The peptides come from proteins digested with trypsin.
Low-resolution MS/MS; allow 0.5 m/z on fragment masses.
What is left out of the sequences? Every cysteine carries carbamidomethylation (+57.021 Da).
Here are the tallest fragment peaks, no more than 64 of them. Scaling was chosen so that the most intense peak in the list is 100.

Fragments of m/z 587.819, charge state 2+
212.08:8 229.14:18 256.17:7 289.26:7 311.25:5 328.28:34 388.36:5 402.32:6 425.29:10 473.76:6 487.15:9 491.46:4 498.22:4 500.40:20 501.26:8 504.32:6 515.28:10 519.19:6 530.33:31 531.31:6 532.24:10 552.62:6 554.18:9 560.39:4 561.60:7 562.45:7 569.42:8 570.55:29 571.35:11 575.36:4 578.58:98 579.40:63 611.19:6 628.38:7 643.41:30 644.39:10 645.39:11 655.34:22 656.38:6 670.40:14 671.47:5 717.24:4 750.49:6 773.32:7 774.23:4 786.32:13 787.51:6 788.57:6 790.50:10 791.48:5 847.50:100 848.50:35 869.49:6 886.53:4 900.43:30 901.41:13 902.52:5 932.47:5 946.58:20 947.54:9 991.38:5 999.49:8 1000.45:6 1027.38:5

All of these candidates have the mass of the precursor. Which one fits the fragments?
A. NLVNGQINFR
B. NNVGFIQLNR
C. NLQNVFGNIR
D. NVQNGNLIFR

The answer is B, NNVGFIQLNR. In terms of matched b and y ions, the counts are 6 for A, 15 for B, 7 for C and 2 for D.

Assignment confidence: 99%
Fragment ions:
mz,ion
212.08,b2-NH3
229.14,b2
289.26,y2
311.25,b3-NH3
328.28,b3
402.32,y3
473.76,y8++
504.32,a5
515.28,b5-NH3
530.33,y4
531.31,y4 iso1
532.24,b5
578.58,p-H2O++
628.38,b6-NH3
643.41,y5
644.39,y5 iso1
645.39,b6
773.32,b7
790.50,y6
791.48,y6 iso1
847.50,y7
848.50,y7 iso1
869.49,b8-NH3
886.53,b8
946.58,y8
947.54,y8 iso1